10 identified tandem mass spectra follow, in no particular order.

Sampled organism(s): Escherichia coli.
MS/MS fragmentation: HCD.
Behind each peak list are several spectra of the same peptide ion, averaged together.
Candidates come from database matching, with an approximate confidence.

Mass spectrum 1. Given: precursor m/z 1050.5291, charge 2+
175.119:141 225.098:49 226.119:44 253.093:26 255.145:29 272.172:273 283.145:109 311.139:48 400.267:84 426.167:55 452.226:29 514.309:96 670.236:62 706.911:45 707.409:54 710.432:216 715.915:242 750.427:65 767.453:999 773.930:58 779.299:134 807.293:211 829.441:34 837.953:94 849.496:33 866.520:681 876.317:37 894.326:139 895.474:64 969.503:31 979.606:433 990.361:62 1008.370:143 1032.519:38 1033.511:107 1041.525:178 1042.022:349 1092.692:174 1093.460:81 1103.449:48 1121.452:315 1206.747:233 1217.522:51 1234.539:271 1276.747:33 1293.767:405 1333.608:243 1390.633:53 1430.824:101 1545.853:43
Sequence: YFDEDHSNLIVGPVNKPR
Reliability: 0.99
Fragment matches: 175.119: y1, 225.098: internal-HS, 253.093: internal-DH, 255.145: y2-NH3, 272.172: y2, 283.145: a2, 311.139: b2, 400.267: y3, 426.167: b3, 452.226: internal-HSNL, 514.309: y4, 670.236: b5, 706.911: y13-H2O 2+, 707.409: y13-NH3 2+, 710.432: y6, 715.915: y13 2+, 750.427: y7-NH3, 767.453: y7, 779.299: a6, 807.293: b6, 829.441: y15-NH3 2+, 837.953: y15 2+, 849.496: y8-NH3, 866.520: y8, 876.317: b7-H2O, 894.326: b7, 979.606: y9, 990.361: b8-H2O, 1008.370: b8, 1041.525: parent-H2O 2+, 1042.022: parent-NH3 2+, 1092.692: y10, 1093.460: a9, 1103.449: b9-H2O, 1121.452: b9, 1217.522: b10-NH3, 1234.539: b10, 1276.747: y12-NH3, 1293.767: y12, 1333.608: b11, 1390.633: b12, 1430.824: y13, 1545.853: y14

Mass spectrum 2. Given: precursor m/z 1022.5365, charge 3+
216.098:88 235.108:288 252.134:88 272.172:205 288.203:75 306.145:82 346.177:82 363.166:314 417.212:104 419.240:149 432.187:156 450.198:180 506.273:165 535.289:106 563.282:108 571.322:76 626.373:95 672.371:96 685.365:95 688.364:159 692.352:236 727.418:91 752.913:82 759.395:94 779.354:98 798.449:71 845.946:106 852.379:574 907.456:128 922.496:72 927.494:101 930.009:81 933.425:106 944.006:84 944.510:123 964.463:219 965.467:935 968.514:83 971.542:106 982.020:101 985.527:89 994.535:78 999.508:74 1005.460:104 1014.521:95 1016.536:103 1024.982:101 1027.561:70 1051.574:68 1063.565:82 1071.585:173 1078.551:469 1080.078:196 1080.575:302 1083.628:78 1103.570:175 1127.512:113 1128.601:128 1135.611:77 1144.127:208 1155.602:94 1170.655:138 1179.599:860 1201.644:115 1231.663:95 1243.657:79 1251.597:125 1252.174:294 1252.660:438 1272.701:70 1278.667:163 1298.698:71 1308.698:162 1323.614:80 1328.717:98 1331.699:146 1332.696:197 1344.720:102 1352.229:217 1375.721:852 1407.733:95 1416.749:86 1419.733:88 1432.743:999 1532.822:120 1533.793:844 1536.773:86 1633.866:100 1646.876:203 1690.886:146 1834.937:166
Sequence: YAQSLTDKPVKGMLTGPVTILC(+57.02)WSFPR
Reliability: 0.99
Fragment matches: 216.098: internal-QS, 235.108: b2, 272.172: y2, 346.177: internal-MLT, 363.166: b3, 419.240: y3, 432.187: b4-H2O, 450.198: b4, 506.273: y4, 535.289: a5, 563.282: b5, 626.373: internal-PVKGML, 688.364: y11 2+, 692.352: y5, 779.354: b7, 845.946: b16 2+, 852.379: y6, 907.456: b8, 944.006: b18 2+, 944.510: y25 3+, 965.467: y7, 982.020: y17 2+, 985.527: b19-H2O 2+, 994.535: b19 2+, 1016.536: parent-H2O 3+, 1078.551: y8, 1080.078: y19 2+, 1080.575: y19 2+ isotope, 1103.570: b10, 1135.611: y20-NH3 2+, 1144.127: y20 2+, 1179.599: y9, 1201.644: y21 2+, 1231.663: b11, 1243.657: y22-NH3 2+, 1252.174: y22 2+, 1252.660: y22 2+ isotope, 1278.667: y10, 1308.698: y23 2+, 1352.229: y24 2+, 1375.721: y11, 1407.733: y25-NH3 2+, 1419.733: b13, 1432.743: y12, 1532.822: b14, 1533.793: y13, 1633.866: b15, 1646.876: y14, 1690.886: b16, 1834.937: y16

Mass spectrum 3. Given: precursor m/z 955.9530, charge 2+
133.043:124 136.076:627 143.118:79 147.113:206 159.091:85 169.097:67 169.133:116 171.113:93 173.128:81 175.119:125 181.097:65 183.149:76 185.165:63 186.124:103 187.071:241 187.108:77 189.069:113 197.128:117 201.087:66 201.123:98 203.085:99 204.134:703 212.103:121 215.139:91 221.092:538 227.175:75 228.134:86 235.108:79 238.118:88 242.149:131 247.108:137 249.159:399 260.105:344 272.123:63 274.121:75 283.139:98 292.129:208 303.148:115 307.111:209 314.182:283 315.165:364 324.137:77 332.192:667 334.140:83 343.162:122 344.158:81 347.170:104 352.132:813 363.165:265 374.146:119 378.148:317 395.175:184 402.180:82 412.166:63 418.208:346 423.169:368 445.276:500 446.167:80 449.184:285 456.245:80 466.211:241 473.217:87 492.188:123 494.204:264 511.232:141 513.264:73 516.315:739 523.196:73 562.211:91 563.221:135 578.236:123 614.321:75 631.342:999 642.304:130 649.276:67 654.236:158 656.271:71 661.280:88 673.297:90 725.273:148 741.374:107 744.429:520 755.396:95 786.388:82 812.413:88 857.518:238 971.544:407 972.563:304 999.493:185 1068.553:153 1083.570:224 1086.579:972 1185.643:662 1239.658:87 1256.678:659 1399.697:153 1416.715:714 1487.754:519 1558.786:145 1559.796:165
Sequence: YGMAAC(+57.02)AVDN(+0.98)LIDALQGK
Reliability: 0.99
Fragment matches: 133.043: imm C(cam), 136.076: imm Y, 143.118: internal-AV-CO, 147.113: y1, 171.113: internal-AV, 186.124: y2-H2O, 187.071: internal-DA, 187.108: y2-NH3, 189.069: internal-GM, 203.085: internal-MA, 204.134: y2, 221.092: b2, 227.175: internal-LI, 242.149: internal-LQ, 260.105: internal-GMA, 274.121: internal-MAA, 314.182: y3-H2O, 315.165: y3-NH3, 324.137: a3, 332.192: y3, 352.132: b3, 374.146: internal-AAC(+57.02)A, 395.175: a4, 402.180: internal-AC(+57.02)AV, 423.169: b4, 445.276: y4, 446.167: internal-C(+57.02)AVD, 466.211: a5, 494.204: b5, 516.315: y5, 631.342: y6, 654.236: b6, 725.273: b7, 744.429: y7, 1239.658: y12-H2O, 1399.697: y13-H2O

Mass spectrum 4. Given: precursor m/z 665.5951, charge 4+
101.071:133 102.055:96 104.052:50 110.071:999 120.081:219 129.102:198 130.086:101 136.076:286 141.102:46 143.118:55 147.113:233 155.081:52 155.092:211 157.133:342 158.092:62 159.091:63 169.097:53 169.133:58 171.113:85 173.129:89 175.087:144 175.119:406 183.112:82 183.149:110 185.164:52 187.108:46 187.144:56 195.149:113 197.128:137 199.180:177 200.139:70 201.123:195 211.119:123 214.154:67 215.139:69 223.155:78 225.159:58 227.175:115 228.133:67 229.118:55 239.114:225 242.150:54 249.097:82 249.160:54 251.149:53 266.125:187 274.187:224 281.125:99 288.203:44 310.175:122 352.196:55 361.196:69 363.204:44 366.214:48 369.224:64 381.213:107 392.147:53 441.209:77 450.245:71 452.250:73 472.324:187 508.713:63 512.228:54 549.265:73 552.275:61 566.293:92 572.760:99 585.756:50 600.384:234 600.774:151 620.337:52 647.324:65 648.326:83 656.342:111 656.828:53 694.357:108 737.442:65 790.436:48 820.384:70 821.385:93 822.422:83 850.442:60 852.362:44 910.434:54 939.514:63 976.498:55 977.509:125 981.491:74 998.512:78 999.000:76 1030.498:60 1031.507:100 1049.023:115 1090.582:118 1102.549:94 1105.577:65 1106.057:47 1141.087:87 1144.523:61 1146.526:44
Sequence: HQLALTGDEDRLELEW(+15.99)HQALLR
Reliability: 0.99
Fragment matches: 101.071: imm Q, 102.055: imm E, 110.071: imm H, 158.092: y1-NH3, 159.091: imm W, 175.119: y1, 249.097: b2-NH3, 266.125: b2, 288.203: y2, 352.196: b7-H2O 2+, 369.224: y6 2+, 450.245: b4, 472.324: y4, 600.384: y5, 647.324: y10-NH3 2+, 737.442: y6, 790.436: y12 2+, 939.514: y7, 1030.498: b17 2+, 1049.023: y17 2+, 1105.577: y18 2+, 1141.087: y19 2+

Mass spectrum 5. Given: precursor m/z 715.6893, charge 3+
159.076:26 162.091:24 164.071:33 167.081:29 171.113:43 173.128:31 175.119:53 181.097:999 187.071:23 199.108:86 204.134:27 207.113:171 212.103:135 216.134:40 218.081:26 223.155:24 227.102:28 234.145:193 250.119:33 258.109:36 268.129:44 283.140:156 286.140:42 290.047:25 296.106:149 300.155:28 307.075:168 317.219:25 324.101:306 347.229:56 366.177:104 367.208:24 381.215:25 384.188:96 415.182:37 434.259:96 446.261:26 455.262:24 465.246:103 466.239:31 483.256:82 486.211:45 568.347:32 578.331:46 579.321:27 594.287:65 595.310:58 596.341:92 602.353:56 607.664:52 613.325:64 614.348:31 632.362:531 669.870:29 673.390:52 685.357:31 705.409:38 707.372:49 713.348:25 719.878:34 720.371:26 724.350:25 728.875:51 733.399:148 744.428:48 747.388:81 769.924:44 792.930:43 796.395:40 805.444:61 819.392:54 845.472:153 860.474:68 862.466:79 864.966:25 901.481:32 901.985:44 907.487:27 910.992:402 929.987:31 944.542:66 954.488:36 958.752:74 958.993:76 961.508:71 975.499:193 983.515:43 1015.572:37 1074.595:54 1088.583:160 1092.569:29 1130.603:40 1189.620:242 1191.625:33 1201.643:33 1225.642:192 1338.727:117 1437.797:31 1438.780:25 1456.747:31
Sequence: YC(+57.02)PN(+0.98)ATVLHIDIDPTSISK
Reliability: 0.99
Fragment matches: 216.134: y2-H2O, 234.145: y2, 268.129: internal-PTS-H2O, 286.140: internal-PTS, 296.106: a2, 324.101: b2, 347.229: y3, 366.177: internal-HID, 434.259: y4, 613.325: y11 2+, 614.348: y6-H2O, 632.362: y6, 669.870: y12 2+, 747.388: y7, 769.924: y14 2+, 805.444: y15 2+, 860.474: y8, 975.499: y9, 1088.583: y10, 1225.642: y11, 1338.727: y12, 1437.797: y13, 1438.780: y13 isotope

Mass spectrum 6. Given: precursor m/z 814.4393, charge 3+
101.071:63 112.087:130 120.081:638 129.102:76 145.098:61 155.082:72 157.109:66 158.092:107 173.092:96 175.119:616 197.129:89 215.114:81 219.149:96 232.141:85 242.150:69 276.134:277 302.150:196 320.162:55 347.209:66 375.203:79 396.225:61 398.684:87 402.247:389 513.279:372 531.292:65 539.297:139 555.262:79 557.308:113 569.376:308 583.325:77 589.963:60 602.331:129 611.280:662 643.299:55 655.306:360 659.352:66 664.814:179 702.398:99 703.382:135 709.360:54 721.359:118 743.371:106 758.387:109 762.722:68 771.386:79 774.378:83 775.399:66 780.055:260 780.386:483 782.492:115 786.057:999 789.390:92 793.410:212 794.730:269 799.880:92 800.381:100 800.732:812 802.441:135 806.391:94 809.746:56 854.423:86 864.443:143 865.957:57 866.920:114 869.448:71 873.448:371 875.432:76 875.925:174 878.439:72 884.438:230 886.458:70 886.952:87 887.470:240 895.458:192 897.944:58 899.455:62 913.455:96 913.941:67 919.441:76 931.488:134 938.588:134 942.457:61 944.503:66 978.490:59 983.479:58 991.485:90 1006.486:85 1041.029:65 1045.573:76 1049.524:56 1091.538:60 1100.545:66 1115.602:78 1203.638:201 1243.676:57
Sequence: ATFVVD(+57.02)PQGIIQAIEVTAEGIGR
Reliability: 0.99
Fragment matches: 101.071: imm Q, 112.087: imm R-NH3, 120.081: imm F, 145.098: a2, 155.082: b2-H2O, 157.109: y1-H2O, 158.092: y1-NH3, 173.092: b2, 175.119: y1, 215.114: y2-NH3, 232.141: y2, 302.150: b3-H2O, 320.162: b3, 396.225: internal-PQGI, 402.247: y4, 513.279: y5-H2O, 531.292: y5, 602.331: y6, 703.382: y7, 802.441: y8, 931.488: y9, 1115.602: y11, 1243.676: y12

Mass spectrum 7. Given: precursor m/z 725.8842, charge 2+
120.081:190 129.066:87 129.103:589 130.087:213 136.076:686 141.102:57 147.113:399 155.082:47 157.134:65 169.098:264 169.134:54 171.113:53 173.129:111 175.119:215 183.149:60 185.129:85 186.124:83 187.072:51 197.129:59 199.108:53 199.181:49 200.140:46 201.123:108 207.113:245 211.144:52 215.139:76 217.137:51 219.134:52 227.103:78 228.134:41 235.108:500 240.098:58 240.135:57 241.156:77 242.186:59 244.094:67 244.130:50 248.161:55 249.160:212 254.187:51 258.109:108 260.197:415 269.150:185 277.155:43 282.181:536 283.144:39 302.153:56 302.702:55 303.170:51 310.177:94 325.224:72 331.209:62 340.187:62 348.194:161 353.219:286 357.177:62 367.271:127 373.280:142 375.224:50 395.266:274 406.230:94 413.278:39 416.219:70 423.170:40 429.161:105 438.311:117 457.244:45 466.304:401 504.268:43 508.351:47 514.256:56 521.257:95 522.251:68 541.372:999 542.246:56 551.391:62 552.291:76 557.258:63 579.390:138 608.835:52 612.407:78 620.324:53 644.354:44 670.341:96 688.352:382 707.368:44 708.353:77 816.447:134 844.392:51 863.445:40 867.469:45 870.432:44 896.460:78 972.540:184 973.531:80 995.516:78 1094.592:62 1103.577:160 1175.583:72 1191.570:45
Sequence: YAIMGVKPTDDLK
Reliability: 0.99
Fragment matches: 129.103: y1-H2O, 130.087: y1-NH3, 136.076: imm Y, 147.113: y1, 207.113: a2, 235.108: b2, 242.186: y2-H2O, 260.197: y2, 302.153: internal-IMG, 325.224: internal-VKP, 348.194: b3, 375.224: y3, 429.161: internal-PTDD, 542.246: internal-PTDDL, 552.291: y10 2+, 608.835: y11 2+, 644.354: y12 2+, 670.341: y6-H2O, 688.352: y6, 816.447: y7, 972.540: y9, 973.531: y9 isotope, 1103.577: y10, 1191.570: b11

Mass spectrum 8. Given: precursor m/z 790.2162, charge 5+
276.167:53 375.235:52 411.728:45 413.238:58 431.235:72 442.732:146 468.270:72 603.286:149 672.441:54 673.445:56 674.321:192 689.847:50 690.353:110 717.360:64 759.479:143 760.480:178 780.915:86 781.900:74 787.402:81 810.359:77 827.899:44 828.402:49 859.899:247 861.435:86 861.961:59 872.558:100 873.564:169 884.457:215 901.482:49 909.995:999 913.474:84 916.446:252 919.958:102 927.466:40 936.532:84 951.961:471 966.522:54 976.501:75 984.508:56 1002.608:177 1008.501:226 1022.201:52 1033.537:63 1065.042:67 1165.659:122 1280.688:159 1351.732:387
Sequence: YIM(+15.99)M(+15.99)HAPTERLDEVIALLPGAERPTILPLAGDQQR
Reliability: 0.90
Fragment matches: 413.238: internal-EVIA, 431.235: y3, 442.732: y8 2+, 603.286: y5, 674.321: y6, 787.402: y7, 810.359: b13 2+, 828.402: b22 3+, 859.899: b14 2+, 884.457: y8, 901.482: y17-NH3 2+, 909.995: y17 2+, 916.446: b15 2+, 951.961: b16 2+, 966.522: y18 2+, 1008.501: b17 2+, 1065.042: b18 2+

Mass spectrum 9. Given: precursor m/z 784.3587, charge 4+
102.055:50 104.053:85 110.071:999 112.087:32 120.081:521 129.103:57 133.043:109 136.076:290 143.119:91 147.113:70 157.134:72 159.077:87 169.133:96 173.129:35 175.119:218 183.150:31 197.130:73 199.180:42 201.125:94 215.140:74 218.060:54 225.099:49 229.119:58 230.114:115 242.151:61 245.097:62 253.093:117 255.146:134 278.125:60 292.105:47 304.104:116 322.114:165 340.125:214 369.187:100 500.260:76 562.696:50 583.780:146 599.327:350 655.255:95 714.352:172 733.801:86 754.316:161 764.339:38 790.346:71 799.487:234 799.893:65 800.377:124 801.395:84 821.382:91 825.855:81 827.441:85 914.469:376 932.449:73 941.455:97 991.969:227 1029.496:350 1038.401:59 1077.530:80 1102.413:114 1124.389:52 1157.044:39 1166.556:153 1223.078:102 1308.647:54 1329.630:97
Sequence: DSHPM(+15.99)AVM(+15.99)CGITGALAAFYHDSLDVNNPR
Reliability: 0.90
Fragment matches: 104.053: imm M, 110.071: imm H, 112.087: imm R-NH3, 120.081: imm F, 136.076: imm Y, 159.077: internal-TG, 173.129: internal-SL-CO, 175.119: y1, 197.130: internal-IT-H2O, 201.125: internal-SL, 215.140: internal-IT, 225.099: internal-SH, 229.119: internal-LD, 230.114: internal-TGA, 242.151: internal-GAL, 245.097: internal-PM(+15.99), 253.093: internal-HD, 255.146: y2-NH3, 322.114: b3-H2O, 340.125: b3, 369.187: y3-NH3, 500.260: y4, 583.780: y10 2+, 599.327: y5, 655.255: b6, 714.352: y6, 754.316: b7, 827.441: y7, 914.469: y8, 932.449: y26 3+, 1029.496: y9, 1166.556: y10, 1329.630: y11

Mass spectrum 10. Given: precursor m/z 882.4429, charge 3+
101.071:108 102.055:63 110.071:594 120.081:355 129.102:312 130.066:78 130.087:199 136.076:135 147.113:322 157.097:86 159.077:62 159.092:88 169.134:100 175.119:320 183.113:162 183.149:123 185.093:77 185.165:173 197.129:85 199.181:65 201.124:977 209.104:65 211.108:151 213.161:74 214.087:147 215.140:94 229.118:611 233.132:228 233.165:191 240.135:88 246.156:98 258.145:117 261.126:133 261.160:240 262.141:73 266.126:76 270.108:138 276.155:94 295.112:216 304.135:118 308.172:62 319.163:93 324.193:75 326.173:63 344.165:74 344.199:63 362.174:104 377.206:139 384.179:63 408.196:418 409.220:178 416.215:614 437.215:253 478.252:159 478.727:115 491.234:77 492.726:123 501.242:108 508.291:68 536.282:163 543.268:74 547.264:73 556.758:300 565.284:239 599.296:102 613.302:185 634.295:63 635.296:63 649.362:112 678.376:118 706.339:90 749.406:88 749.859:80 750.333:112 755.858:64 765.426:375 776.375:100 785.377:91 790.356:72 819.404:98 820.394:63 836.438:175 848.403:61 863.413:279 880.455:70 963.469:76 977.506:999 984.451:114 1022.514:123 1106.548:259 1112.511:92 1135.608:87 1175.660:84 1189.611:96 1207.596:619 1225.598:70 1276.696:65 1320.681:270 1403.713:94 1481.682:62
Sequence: EVLPPQH(+57.02)NCLH(+57.02)QLWSALSTTEK
Reliability: 0.99
Fragment matches: 101.071: imm Q, 102.055: a1, 110.071: imm H, 129.102: y1-H2O, 130.066: y2-NH3 2+, 130.087: y1-NH3, 147.113: y1, 159.092: imm W, 201.124: a2, 211.108: b2-H2O, 229.118: b2, 258.145: y2-H2O, 276.155: y2, 324.193: b3-H2O, 377.206: y3, 478.252: y4, 547.264: y5-H2O, 565.284: y5, 678.376: y6, 749.406: y7, 750.333: internal-PQH(+57.02)NCL, 755.858: b12 2+, 819.404: y8-NH3, 820.394: y8-NH3 isotope, 836.438: y8, 1022.514: y9, 1135.608: y10